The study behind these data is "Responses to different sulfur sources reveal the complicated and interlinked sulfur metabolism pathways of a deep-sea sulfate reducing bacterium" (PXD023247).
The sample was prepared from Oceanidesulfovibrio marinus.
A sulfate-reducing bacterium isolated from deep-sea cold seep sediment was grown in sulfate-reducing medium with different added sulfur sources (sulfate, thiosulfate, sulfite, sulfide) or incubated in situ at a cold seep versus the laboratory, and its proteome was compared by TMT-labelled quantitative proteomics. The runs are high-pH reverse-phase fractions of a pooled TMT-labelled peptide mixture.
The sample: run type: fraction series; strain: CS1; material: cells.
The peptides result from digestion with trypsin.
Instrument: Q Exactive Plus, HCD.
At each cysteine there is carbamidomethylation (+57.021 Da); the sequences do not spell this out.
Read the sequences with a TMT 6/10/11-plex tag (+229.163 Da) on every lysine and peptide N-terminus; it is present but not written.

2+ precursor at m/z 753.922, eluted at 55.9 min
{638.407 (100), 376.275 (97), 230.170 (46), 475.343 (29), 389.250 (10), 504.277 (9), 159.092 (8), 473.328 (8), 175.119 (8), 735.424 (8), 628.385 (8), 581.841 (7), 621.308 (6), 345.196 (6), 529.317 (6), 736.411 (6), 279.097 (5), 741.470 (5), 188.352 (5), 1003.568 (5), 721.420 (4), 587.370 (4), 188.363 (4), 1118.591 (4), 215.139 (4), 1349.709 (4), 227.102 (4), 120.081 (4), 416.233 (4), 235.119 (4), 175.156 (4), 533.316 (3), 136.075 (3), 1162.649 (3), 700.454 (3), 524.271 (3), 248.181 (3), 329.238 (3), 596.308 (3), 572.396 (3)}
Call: DALVIFDDLTR
Assignment confidence: 99%
Also possible: none
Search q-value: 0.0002
Species: Oceanidesulfovibrio marinus
Peak annotations:
230.170 tag ion
389.250 y3
504.277 y4
175.119 y1
628.385 b4
345.196 b1
529.317 b3
741.470 b5
1003.568 b7
1118.591 b8
120.081 immonium F
416.233 b2
1162.649 y10